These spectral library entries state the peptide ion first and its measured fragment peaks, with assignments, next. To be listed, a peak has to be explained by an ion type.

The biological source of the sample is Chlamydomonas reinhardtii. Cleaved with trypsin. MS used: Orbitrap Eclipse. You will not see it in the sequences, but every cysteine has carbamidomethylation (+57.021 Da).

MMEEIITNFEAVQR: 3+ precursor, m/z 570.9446
[
175.1187 14 <y(1)>
216.0980 14 <internal TN>
227.1749 6 <internal II>
235.0931 21 <a(2)>
237.1448 6 <y(4)²⁺>
259.0921 12 <internal EE>
261.0901 8 <internal ME>
263.0879 12 <b(2)>
277.1181 10 <internal FE>
303.1775 20 <y(2)>
372.1768 10 <internal EEI>
390.1331 11 <internal MEE>
392.1307 7 <b(3)>
402.2459 34 <y(3)>
473.2830 100 <y(4)>
503.2173 14 <internal MEEI>
521.1736 31 <b(4)>
584.3149 7 <y(5)-H2O>
602.3257 89 <y(5)>
606.2626 9 <a(5)>
634.2573 46 <b(5)>
731.3827 6 <y(6)-H2O>
747.3412 20 <b(6)>
749.3934 52 <y(6)>
846.4103 9 <y(7)-NH3>
848.3881 6 <b(7)>
863.4364 43 <y(7)>
944.4215 7 <b(8)-H2O>
947.4569 24 <y(8)-NH3>
962.4307 12 <b(8)>
964.4838 29 <y(8)>
]
Conf.: 99%

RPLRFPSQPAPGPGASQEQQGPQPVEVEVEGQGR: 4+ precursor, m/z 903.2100
[
169.1334 7 <internal PV-CO>
197.1284 6 <internal PV>
226.1185 13 <internal QP>
232.1402 12 <y(2)>
283.1403 11 <internal QGP>
326.1713 9 <internal PVE>
417.2206 38 <y(4)>
491.7830 7 <b(8)²⁺>
546.2637 27 <y(5)>
575.8279 46 <b(10)²⁺>
599.8069 35 <y(11)²⁺>
625.3290 6 <b(18)³⁺>
645.3318 26 <y(6)>
652.8649 10 <b(12)²⁺>
653.3658 10 <b(12)²⁺ M+1>
710.6995 11 <b(20)³⁺>
711.0341 15 <b(20)³⁺ M+1>
712.3625 23 <y(13)²⁺>
729.7071 20 <b(21)³⁺>
730.0408 30 <b(21)³⁺ M+1>
740.8732 25 <y(14)²⁺>
765.4199 15 <b(15)²⁺>
765.9217 18 <b(15)²⁺ M+1>
774.3741 32 <y(7)>
804.7443 18 <b(23)³⁺>
808.9359 9 <b(16)²⁺>
809.4384 13 <b(16)²⁺ M+1>
870.1177 15 <b(25)³⁺>
872.9650 17 <b(17)²⁺>
873.4385 12 <y(8)>
913.1316 10 <b(26)³⁺>
937.4868 29 <b(18)²⁺>
989.1689 9 <b(28)³⁺>
1001.5162 25 <b(19)²⁺>
1002.0164 36 <b(19)²⁺ M+1>
1002.4853 28 <y(9)>
1065.2054 7 <b(30)³⁺>
1065.5437 58 <b(20)²⁺>
1066.0466 83 <b(20)²⁺ M+1>
1094.0562 39 <b(21)²⁺>
1094.5573 62 <b(21)²⁺ M+1>
1101.5532 9 <y(10)>
1198.6056 100 <y(11)>
1206.6121 51 <b(23)²⁺>
1369.1931 7 <b(26)²⁺>
1369.6938 14 <b(26)²⁺ M+1>
1423.7164 12 <y(13)>
1480.7375 18 <y(14)>
]
Conf.: 99%

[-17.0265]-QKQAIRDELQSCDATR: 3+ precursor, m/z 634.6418
[
175.1191 9 <y(1)>
222.1238 13 <b(2)-H2O>
240.1344 35 <b(2)>
311.6344 7 <y(5)²⁺>
347.2036 25 <y(3)>
350.1823 11 <b(3)-H2O>
351.1660 6 <b(3)-NH3>
355.1502 10 <y(6)²⁺>
368.1931 12 <b(3)>
410.1754 9 <y(7)-H2O²⁺>
412.2251 13 <b(7)²⁺>
419.1803 8 <y(7)²⁺>
439.2305 10 <b(4)>
462.2307 17 <y(4)>
476.7456 16 <b(8)²⁺>
533.2882 10 <b(9)²⁺>
533.7897 11 <b(9)²⁺ M+1>
597.3174 22 <b(10)²⁺>
622.2614 28 <y(5)>
628.6391 21 <prec-H2O³⁺>
628.9686 51 <prec-NH3³⁺>
640.8326 7 <b(11)²⁺>
667.2935 6 <y(11)-NH3²⁺>
675.8067 44 <y(11)²⁺>
691.2822 5 <y(6)-H2O>
709.2930 100 <y(6)>
723.8350 6 <y(12)-NH3²⁺>
732.3486 31 <y(12)²⁺>
759.3563 14 <y(13)-NH3²⁺>
767.8669 66 <y(13)²⁺>
778.3615 14 <b(13)²⁺>
820.3252 14 <y(7)-NH3>
823.3848 19 <y(14)-NH3²⁺>
823.4401 6 <b(7)>
831.8956 59 <y(14)²⁺>
837.3511 33 <y(7)>
950.4354 9 <y(8)>
952.4838 18 <b(8)>
1065.5671 31 <b(9)>
1193.6262 11 <b(10)>
]
Conf.: 99%